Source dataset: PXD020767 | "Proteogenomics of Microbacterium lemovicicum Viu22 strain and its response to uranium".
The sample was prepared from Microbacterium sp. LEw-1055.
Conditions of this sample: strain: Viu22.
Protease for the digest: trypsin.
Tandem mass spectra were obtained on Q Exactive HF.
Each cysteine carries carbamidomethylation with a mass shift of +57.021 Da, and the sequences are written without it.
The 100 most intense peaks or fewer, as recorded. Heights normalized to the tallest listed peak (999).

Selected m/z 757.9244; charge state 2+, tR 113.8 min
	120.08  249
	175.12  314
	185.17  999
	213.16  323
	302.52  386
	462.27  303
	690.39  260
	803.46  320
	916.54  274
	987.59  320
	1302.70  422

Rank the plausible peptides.
LVDAEALLLDSLSR
Confidence: 99%

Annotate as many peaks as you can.
175.12: y1, 185.17: a2, 213.16: b2, 462.27: y4, 690.39: y6, 803.46: y7, 916.54: y8, 987.59: y9, 1302.70: y12

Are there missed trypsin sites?
No missed sites.

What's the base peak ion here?
The identity of the m/z 185.17 peak is a2: the first 2 residues (LV), charge 1+, minus CO.